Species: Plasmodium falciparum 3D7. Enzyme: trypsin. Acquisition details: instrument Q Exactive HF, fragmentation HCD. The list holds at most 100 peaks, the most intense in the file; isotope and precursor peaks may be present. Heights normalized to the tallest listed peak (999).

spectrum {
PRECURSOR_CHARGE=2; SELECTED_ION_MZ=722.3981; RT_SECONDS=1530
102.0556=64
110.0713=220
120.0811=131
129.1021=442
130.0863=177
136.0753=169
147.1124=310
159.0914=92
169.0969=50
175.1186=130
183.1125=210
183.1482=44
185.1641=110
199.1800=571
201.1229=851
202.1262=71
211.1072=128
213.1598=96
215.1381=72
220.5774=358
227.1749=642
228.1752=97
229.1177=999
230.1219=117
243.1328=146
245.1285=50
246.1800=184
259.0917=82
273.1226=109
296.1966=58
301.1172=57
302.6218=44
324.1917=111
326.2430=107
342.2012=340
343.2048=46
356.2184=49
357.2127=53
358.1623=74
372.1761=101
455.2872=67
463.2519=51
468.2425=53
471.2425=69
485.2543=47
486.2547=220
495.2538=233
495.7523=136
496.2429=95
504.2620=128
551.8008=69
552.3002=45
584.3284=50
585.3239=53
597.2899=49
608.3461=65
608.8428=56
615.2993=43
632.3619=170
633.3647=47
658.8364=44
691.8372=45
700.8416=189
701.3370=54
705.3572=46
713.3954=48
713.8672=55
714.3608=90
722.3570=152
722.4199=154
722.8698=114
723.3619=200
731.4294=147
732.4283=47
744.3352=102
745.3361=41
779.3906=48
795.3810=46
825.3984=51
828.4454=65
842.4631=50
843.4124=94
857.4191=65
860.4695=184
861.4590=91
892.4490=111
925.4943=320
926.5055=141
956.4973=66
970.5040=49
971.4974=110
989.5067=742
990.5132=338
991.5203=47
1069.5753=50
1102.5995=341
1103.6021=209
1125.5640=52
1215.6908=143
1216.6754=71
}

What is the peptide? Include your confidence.
1. EVIIEEVKEEVK | confident

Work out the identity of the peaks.
102.0556 = a1; 129.1021 = y1-H2O; 130.0863 = y1-NH3; 147.1124 = y1; 185.1641 = internal VI-CO; 199.1800 = internal II-CO; 201.1229 = a2; 202.1262 = a2 iso1; 211.1072 = b2-H2O; 213.1598 = internal VI; 215.1381 = internal IE-CO; 227.1749 = internal II; 229.1177 = b2; 230.1219 = b2 iso1; 243.1328 = internal IE; 246.1800 = y2; 259.0917 = internal EE; 324.1917 = b3-H2O; 326.2430 = internal VII; 342.2012 = b3; 343.2048 = b3 iso1; 356.2184 = internal IIE; 357.2127 = y3-H2O; 358.1623 = internal EEV; 372.1761 = internal IEE; 455.2872 = b4; 471.2425 = internal IEEV; 486.2547 = y4-H2O; 495.2538 = y8^2+; 495.7523 = y8^2+ iso1; 504.2620 = y4; 551.8008 = y9^2+; 552.3002 = y9^2+ iso1; 584.3284 = b5; 608.3461 = y10^2+; 608.8428 = y10^2+ iso1; 632.3619 = y5; 633.3647 = y5 iso1; 713.3954 = prec-H2O^2+; 731.4294 = y6; 732.4283 = y6 iso1; 842.4631 = y7-H2O; 860.4695 = y7; 971.4974 = y8-H2O; 989.5067 = y8; 990.5132 = y8 iso1; 991.5203 = y8 iso2; 1069.5753 = b9; 1102.5995 = y9; 1103.6021 = y9 iso1; 1215.6908 = y10

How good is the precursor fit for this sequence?
The error is -3.6 ppm, given a calculated m/z of 722.4007.

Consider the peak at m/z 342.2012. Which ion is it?
Peak at m/z 342.2012, assigned b3: the first 3 residues (EVI), charge 1+.

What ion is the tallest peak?
m/z 229.1177 represents b2, namely the first 2 residues (EV), charge 1+.

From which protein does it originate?
Mature parasite-infected erythrocyte surface antigen (PF3D7_0500800, Q8I492), residues 1124 to 1135.